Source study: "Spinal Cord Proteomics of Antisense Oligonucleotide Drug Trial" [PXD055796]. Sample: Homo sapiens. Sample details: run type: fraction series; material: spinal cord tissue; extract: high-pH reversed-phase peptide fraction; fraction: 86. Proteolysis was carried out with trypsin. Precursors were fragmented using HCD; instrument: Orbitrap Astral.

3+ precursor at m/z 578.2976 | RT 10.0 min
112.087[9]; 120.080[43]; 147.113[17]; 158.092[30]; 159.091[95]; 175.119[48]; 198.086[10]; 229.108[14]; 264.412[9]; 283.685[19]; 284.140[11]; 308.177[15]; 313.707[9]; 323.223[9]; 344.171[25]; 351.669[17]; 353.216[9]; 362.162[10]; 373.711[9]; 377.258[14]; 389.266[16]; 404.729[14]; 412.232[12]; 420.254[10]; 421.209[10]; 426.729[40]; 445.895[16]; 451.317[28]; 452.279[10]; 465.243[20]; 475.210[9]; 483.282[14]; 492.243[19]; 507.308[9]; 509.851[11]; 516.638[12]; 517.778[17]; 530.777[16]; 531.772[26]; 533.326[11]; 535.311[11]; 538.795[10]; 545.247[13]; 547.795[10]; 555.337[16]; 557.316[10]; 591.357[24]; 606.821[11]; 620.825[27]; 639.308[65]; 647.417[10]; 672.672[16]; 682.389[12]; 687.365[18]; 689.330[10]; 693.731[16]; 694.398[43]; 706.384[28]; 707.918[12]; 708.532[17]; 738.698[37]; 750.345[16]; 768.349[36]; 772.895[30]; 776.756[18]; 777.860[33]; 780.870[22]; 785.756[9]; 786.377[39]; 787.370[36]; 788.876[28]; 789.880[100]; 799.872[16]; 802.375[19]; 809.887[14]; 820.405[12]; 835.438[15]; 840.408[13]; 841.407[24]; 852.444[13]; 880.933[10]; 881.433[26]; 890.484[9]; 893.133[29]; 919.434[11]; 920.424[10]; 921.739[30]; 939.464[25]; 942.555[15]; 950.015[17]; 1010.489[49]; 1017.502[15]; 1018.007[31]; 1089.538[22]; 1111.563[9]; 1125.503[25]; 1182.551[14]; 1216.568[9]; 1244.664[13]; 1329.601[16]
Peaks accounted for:
112.09	Imm-R-NH3
120.08	Imm-F
158.09	y_1-NH3+
159.09	Imm-W
175.12	y_1+
344.17	y_2-NH3+
426.73	b_4++
452.28	b_1+
475.21	y_3-NH3+
483.28	b_5++
492.24	y_3+
538.80	b_6-H2O++
547.80	b_6++
591.36	b_2-NH3+
639.31	y_4+
706.38	b_3-NH3+
750.35	y_5-H2O+
768.35	y_5+
835.44	b_4-NH3+
852.44	b_4+
881.43	y_6+
1010.49	y_7+
1125.50	y_8+
Potential peptides:
1. (tmtpro)-FRDEIEFMWR, probability 0.99
Mods: a TMTpro tag on the N-terminus
Chemical formula: C74[13C]7H118N18[15N]2O20S
Calculated monoisotopic mass: 1731.8728 Da
Precursor error: -1.0 ppm
Matched intensity: 32%
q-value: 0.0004
Protein match: Regulator of microtubule dynamics protein 2 (RMDN2, Q96LZ7)
Order not fixed by the main ion series: M8-W9